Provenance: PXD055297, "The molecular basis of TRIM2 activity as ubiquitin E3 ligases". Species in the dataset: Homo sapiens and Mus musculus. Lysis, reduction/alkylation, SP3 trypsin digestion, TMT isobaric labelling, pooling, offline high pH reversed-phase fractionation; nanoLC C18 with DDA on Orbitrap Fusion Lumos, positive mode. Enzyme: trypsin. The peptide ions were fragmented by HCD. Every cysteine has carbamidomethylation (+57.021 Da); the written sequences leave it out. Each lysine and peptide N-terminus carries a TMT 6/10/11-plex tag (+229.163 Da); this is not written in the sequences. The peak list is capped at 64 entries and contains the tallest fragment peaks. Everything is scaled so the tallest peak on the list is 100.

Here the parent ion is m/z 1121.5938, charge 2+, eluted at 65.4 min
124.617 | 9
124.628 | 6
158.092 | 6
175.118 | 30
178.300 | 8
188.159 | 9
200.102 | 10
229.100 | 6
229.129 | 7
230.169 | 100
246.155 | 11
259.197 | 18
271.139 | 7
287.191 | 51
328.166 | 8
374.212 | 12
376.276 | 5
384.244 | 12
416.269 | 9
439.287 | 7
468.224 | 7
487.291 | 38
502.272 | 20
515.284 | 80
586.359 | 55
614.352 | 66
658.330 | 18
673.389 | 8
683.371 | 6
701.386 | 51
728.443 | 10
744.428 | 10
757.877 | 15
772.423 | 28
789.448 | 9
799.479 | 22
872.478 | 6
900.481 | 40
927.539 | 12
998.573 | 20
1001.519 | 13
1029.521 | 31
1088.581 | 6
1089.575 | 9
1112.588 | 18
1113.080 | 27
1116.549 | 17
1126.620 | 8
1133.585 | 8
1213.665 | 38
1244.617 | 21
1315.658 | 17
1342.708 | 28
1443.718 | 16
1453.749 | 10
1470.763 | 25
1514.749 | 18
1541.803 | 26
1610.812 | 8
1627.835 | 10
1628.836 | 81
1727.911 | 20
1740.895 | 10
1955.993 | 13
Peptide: GPMVSAQESQAQAILQQAR (confidence 99%)
Calculated mass: 2241.1739 Da; Error: -0.4 ppm; Intensity explained: 89%; Bond coverage: 18 of 18; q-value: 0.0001; Neutral mass: 2241.173 Da
Peak assignments:
175.118 → y1
246.155 → y2
374.212 → y3
502.272 → y4
728.443 → y6
799.479 → y7
927.539 → y8
998.573 → y9
1126.620 → y10
1213.665 → y11
1342.708 → y12
1470.763 → y13
1541.803 → y14
1628.836 → y15
1727.911 → y16
1955.993 → y18
287.191 → b1
384.244 → b2
515.284 → b3
614.352 → b4
701.386 → b5
772.423 → b6
900.481 → b7
1029.521 → b8
1116.549 → b9
1244.617 → b10
1315.658 → b11
1443.718 → b12
1514.749 → b13
1627.835 → b14
1740.895 → b15
158.092 → y1-17
229.129 → y2-17
1453.749 → y13-17
683.371 → b5-18
1610.812 → b14-17
259.197 → a1
487.291 → a3
586.359 → a4
673.389 → a5
744.428 → a6
1112.588 → prec-18^2
1113.080 → prec-17^2
200.102 → internal-AQ
229.100 → internal-PM
271.139 → internal-AQA
328.166 → internal-PMV
230.169 → tag ion